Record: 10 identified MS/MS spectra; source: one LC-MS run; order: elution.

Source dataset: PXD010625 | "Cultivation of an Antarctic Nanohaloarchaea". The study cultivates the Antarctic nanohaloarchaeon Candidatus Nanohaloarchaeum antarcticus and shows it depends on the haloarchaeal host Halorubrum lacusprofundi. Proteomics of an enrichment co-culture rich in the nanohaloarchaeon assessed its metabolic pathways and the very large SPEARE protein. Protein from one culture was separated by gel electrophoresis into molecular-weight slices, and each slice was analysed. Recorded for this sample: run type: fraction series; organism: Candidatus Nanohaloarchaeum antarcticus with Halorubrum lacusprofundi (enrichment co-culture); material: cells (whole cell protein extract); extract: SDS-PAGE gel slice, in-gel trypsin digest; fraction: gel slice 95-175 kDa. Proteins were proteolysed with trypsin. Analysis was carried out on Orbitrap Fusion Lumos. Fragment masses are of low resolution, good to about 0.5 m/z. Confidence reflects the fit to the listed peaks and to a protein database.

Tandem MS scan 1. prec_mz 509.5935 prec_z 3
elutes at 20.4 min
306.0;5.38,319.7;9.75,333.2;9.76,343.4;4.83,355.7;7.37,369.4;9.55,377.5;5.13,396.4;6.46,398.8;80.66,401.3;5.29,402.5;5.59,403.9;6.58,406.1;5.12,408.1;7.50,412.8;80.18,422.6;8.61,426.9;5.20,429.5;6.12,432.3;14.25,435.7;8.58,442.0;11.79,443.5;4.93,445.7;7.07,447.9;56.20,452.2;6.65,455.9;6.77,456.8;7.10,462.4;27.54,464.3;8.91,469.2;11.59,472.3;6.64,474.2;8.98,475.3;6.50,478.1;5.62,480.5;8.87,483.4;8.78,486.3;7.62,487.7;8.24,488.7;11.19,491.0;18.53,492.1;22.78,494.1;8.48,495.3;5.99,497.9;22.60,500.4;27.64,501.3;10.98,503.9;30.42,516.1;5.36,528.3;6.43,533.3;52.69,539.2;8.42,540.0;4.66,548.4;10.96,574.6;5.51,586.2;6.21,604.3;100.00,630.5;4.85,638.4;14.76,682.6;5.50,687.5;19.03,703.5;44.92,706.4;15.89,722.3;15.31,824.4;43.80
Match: ADERGTGHVATVTGR
ID confidence: very high
Elemental formula: C61H103N23O23; Calculated monoisotopic mass: 1525.7597 Da; Measured neutral mass: 1525.759 Da; Residues the ladder does not order: A1-D2, E3-R4, G5-T6, T13-R15
Labelled peaks: 333.2 [y3], 432.3 [y4], 533.3 [y5], 604.3 [y6], 703.5 [y7], 447.9 [y13 3+], 472.3 [b4], 630.5 [b6], 687.5 [b7], 824.4 [b8], 412.8 [b8 2+], 462.4 [b9 2+], 497.9 [b10 2+], 548.4 [b11 2+], 503.9 [parent-H2O 3+]

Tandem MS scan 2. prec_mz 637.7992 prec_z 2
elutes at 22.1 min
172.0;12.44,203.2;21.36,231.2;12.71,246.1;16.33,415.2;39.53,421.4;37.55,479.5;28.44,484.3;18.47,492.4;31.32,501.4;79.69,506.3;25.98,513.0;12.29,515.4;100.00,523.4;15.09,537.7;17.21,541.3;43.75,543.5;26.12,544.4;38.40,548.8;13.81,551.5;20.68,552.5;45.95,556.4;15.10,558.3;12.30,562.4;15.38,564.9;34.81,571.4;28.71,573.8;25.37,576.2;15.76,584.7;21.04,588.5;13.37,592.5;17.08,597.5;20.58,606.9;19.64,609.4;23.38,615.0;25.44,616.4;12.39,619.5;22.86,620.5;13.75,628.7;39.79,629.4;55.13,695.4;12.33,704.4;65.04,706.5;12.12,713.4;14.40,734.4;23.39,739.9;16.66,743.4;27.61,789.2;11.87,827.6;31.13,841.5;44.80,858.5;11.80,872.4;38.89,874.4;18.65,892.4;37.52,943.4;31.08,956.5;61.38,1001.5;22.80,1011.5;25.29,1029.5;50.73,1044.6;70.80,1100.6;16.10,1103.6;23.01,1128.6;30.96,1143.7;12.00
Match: GNFDHYGTHVK
ID confidence: very high
Elemental formula: C57H79N17O17; Calculated monoisotopic mass: 1273.5840 Da; Measured neutral mass: 1273.584 Da; Residues the ladder does not order: none
Labelled peaks: 246.1 [y2], 484.3 [y4], 541.3 [y5], 704.4 [y6], 841.5 [y7], 421.4 [y7 2+], 956.5 [y8], 1103.6 [y9], 552.5 [y9 2+], 609.4 [y10 2+], 172.0 [b2], 571.4 [b5], 734.4 [b6], 892.4 [b8], 1029.5 [b9], 515.4 [b9 2+], 1128.6 [b10], 564.9 [b10 2+], 523.4 [y5-H2O], 874.4 [b8-H2O], 1011.5 [b9-H2O], 1001.5 [a9], 1100.6 [a10], 628.7 [parent-H2O 2+]

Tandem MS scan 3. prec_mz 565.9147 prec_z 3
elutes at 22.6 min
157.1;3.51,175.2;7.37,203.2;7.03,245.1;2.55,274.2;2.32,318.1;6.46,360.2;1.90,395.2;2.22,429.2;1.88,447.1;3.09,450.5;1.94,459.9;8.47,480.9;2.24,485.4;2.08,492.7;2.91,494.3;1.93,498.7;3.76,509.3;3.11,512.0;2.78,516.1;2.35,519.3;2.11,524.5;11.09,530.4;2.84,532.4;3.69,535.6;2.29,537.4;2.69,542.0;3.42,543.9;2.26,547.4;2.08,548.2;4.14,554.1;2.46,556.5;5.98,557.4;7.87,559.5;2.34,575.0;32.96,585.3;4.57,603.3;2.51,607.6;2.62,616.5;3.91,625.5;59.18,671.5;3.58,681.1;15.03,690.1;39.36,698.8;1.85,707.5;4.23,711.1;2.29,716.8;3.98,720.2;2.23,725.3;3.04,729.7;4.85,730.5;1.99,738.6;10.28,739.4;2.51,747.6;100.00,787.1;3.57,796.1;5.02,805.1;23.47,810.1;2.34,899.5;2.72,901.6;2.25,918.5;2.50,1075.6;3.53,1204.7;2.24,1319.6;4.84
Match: SDDETTEETERIDR
ID confidence: very high
Elemental formula: C65H106N20O33; Calculated monoisotopic mass: 1694.7231 Da; Measured neutral mass: 1694.722 Da; Residues the ladder does not order: E8-E10, R11-R14
Labelled peaks: 559.5 [y4], 918.5 [y7], 459.9 [y7 2+], 524.5 [y8 2+], 575.0 [y9 2+], 625.5 [y10 2+], 690.1 [y11 2+], 747.6 [y12 2+], 805.1 [y13 2+], 203.2 [b2], 318.1 [b3], 447.1 [b4], 548.2 [b5], 157.1 [y1-H2O], 671.5 [y5-NH3], 681.1 [y11-H2O 2+], 738.6 [y12-H2O 2+]

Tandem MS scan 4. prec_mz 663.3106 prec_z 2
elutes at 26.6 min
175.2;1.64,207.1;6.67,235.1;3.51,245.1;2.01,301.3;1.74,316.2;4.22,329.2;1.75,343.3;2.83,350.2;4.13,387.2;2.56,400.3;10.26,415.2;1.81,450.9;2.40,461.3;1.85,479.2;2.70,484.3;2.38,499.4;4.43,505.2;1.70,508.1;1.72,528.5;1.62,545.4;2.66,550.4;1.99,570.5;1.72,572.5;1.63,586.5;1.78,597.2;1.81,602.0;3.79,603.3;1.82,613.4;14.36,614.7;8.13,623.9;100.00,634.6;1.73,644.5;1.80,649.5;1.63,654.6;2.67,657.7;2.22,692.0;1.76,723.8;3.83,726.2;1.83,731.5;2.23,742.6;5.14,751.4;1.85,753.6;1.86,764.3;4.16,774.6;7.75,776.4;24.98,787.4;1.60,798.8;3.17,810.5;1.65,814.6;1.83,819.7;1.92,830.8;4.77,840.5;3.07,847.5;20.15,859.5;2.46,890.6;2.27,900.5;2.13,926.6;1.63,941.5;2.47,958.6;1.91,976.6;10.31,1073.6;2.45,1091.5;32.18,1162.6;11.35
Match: YADEAYNVGPAR
ID confidence: very high
Elemental formula: C58H84N16O20; Calculated monoisotopic mass: 1324.6048 Da; Measured neutral mass: 1324.607 Da; Residues the ladder does not order: P10-A11
Labelled peaks: 175.2 [y1], 343.3 [y3], 400.3 [y4], 499.4 [y5], 613.4 [y6], 776.4 [y7], 847.5 [y8], 976.6 [y9], 1091.5 [y10], 1162.6 [y11], 235.1 [b2], 350.2 [b3], 479.2 [b4], 1073.6 [y10-H2O], 207.1 [a2]

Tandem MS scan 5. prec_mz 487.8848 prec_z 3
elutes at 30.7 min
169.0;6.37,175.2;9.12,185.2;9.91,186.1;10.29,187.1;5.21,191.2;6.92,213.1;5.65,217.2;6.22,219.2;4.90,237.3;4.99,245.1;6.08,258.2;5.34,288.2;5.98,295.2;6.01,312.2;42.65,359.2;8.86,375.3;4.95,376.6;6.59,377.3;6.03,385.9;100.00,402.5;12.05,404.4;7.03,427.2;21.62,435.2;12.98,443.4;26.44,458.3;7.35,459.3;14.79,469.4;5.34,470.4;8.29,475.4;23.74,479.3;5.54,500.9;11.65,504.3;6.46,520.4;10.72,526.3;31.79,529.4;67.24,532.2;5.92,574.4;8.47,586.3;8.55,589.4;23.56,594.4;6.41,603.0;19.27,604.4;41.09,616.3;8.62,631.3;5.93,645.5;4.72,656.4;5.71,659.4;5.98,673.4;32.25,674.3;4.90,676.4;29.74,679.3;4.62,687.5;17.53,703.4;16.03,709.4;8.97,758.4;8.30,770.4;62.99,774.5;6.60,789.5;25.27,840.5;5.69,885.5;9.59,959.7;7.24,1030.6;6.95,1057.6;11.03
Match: EGAFGDDPFVDHR
ID confidence: very high
Elemental formula: C64H88N18O22; Calculated monoisotopic mass: 1460.6321 Da; Measured neutral mass: 1460.633 Da; Residues the ladder does not order: E1-G2
Labelled peaks: 175.2 [y1], 312.2 [y2], 427.2 [y3], 526.3 [y4], 673.4 [y5], 770.4 [y6], 385.9 [y6 2+], 885.5 [y7], 443.4 [y7 2+], 500.9 [y8 2+], 1057.6 [y9], 529.4 [y9 2+], 603.0 [y10 2+], 402.5 [y10 3+], 187.1 [b2], 258.2 [b3], 789.5 [b8], 295.2 [y2-NH3], 656.4 [y5-NH3], 520.4 [y9-H2O 2+], 169.0 [b2-H2O]

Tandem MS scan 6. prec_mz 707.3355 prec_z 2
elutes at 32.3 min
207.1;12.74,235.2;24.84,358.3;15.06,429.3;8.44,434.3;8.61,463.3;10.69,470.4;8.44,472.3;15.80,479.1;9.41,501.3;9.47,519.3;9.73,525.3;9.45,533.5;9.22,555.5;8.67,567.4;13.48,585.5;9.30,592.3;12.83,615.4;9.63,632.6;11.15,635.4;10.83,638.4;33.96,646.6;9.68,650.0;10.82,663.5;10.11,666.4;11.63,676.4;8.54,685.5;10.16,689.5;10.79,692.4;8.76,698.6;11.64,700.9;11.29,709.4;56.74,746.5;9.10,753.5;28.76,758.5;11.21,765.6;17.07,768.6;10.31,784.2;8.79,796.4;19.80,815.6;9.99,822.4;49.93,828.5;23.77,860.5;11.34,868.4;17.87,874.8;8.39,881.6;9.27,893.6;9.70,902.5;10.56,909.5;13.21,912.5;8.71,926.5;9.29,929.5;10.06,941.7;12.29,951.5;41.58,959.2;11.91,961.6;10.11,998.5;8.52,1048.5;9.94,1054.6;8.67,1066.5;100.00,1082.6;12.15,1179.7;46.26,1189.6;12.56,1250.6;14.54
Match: YAIDEIAANYDR
ID confidence: very high
Elemental formula: C62H92N16O22; Calculated monoisotopic mass: 1412.6572 Da; Measured neutral mass: 1412.656 Da; Residues the ladder does not order: Y10-R12
Labelled peaks: 567.4 [y4], 638.4 [y5], 709.4 [y6], 822.4 [y7], 951.5 [y8], 1066.5 [y9], 1179.7 [y10], 1250.6 [y11], 235.2 [b2], 463.3 [b4], 592.3 [b5], 961.6 [b9], 1048.5 [y9-H2O], 758.5 [b7-H2O], 207.1 [a2], 698.6 [parent-H2O 2+]

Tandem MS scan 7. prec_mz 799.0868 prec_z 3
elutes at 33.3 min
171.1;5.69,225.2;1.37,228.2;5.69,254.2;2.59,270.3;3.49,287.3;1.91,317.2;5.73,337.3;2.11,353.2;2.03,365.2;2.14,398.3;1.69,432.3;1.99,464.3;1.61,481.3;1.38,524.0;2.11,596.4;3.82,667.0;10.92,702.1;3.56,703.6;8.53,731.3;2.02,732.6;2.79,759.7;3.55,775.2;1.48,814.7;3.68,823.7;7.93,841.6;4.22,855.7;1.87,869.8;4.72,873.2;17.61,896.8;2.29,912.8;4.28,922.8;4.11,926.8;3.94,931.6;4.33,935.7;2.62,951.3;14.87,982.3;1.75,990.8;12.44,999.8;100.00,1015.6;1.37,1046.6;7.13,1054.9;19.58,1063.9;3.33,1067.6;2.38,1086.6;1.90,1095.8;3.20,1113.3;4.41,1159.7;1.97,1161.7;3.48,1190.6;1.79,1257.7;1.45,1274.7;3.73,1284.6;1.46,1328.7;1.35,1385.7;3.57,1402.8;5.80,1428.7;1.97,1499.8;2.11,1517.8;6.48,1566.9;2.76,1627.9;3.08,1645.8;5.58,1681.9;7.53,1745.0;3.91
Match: AVVQPGVVQDQLDDRLTEDGLK
ID confidence: very high
Elemental formula: C102H171N29O37; Calculated monoisotopic mass: 2394.2391 Da; Measured neutral mass: 2394.239 Da; Residues the ladder does not order: A1-V2, R15-E18, G20-K22
Labelled peaks: 317.2 [y3], 432.3 [y4], 931.6 [y8], 1046.6 [y9], 524.0 [y9 2+], 1161.7 [y10], 1274.7 [y11], 1402.8 [y12], 702.1 [y12 2+], 1517.8 [y13], 759.7 [y13 2+], 1645.8 [y14], 823.7 [y14 2+], 1745.0 [y15], 873.2 [y15 2+], 922.8 [y16 2+], 951.3 [y17 2+], 999.8 [y18 2+], 1063.9 [y19 2+], 1113.3 [y20 2+], 171.1 [b2], 270.3 [b3], 398.3 [b4], 1385.7 [y12-NH3], 1499.8 [y13-H2O], 1627.9 [y14-H2O], 990.8 [y18-H2O 2+], 1054.9 [y19-H2O 2+], 703.6 [y19-H2O 3+]

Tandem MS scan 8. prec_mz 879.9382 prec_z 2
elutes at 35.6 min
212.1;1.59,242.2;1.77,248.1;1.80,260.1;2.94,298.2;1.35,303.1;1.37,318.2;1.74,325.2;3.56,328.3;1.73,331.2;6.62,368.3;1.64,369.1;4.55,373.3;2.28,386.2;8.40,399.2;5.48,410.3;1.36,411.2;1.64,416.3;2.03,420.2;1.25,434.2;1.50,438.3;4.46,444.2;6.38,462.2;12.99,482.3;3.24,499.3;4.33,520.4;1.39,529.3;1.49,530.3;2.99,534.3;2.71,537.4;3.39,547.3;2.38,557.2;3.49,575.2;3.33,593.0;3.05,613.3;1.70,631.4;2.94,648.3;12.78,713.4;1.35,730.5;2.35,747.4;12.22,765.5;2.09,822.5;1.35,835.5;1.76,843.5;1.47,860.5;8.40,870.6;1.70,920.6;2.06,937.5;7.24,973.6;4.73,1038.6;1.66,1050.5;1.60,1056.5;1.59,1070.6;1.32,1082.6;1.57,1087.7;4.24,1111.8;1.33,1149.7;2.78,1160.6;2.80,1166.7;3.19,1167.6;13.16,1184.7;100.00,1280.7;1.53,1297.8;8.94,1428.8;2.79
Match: GSDAMIPNLLVNNGDTK
ID confidence: very high
Elemental formula: C73H123N21O27S; Calculated monoisotopic mass: 1757.8618 Da; Measured neutral mass: 1757.862 Da; Residues the ladder does not order: G1-D3, G14-K17
Labelled peaks: 420.2 [y4], 534.3 [y5], 648.3 [y6], 747.4 [y7], 860.5 [y8], 973.6 [y9], 1087.7 [y10], 1184.7 [y11], 593.0 [y11 2+], 1297.8 [y12], 1428.8 [y13], 260.1 [b3], 331.2 [b4], 462.2 [b5], 575.2 [b6], 631.4 [y6-NH3], 730.5 [y7-NH3], 1166.7 [y11-H2O], 1167.6 [y11-NH3], 242.2 [b3-H2O], 444.2 [b5-H2O], 557.2 [b6-H2O], 547.3 [a6]

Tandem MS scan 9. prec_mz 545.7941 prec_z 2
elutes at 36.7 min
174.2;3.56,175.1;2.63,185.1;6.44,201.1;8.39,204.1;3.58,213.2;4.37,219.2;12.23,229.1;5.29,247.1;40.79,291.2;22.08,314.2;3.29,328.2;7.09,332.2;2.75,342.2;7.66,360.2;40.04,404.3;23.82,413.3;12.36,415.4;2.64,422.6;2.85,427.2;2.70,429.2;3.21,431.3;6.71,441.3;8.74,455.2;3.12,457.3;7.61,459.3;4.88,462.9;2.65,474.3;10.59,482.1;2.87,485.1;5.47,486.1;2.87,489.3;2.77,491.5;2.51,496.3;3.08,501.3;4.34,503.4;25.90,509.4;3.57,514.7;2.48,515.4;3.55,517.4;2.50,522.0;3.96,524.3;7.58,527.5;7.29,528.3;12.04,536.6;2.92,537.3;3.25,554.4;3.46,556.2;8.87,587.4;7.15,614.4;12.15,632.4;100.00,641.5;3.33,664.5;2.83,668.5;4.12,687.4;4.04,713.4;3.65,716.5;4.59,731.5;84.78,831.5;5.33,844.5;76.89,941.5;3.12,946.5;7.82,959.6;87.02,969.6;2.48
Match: MDLVEVISGK
ID confidence: very high
Elemental formula: C47H83N11O16S; Calculated monoisotopic mass: 1089.5740 Da; Measured neutral mass: 1089.574 Da; Residues the ladder does not order: G9-K10
Labelled peaks: 204.1 [y2], 291.2 [y3], 404.3 [y4], 503.4 [y5], 632.4 [y6], 731.5 [y7], 844.5 [y8], 959.6 [y9], 247.1 [b2], 360.2 [b3], 459.3 [b4], 687.4 [b6], 614.4 [y6-H2O], 713.4 [y7-H2O], 941.5 [y9-H2O], 229.1 [b2-H2O], 342.2 [b3-H2O], 441.3 [b4-H2O], 219.2 [a2], 332.2 [a3], 431.3 [a4]

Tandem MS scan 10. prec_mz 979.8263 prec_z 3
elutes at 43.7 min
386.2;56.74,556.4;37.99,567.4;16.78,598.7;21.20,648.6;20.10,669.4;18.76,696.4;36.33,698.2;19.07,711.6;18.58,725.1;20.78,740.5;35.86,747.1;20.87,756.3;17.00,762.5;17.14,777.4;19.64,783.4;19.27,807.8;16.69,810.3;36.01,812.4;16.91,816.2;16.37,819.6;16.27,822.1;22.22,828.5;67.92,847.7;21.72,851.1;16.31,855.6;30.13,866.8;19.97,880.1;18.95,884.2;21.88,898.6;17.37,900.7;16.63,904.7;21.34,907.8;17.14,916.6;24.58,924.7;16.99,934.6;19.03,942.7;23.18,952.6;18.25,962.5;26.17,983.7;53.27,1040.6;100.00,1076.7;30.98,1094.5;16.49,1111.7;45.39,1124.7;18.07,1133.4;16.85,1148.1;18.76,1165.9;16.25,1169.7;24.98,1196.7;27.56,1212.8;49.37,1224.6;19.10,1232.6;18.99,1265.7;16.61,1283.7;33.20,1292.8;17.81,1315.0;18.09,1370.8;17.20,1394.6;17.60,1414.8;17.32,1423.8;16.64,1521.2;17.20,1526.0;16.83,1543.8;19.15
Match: LAADDATAVPAEAVVEMATAGGADALGLPGGR
ID confidence: high
Elemental formula: C124H205N35O45S; Calculated monoisotopic mass: 2936.4550 Da; Measured neutral mass: 2936.457 Da; Residues the ladder does not order: L1-V9, P10-A13, G22-A23, G27-L28, P29-R32
Labelled peaks: 386.2 [y4], 556.4 [y6], 669.4 [y7], 740.5 [y8], 855.6 [y9], 983.7 [y11], 1040.6 [y12], 1111.7 [y13], 1212.8 [y14], 1283.7 [y15], 1414.8 [y16], 1543.8 [y17], 822.1 [y18 2+], 828.5 [b9], 1196.7 [b13], 1394.6 [b15], 762.5 [b16 2+], 1265.7 [y15-H2O]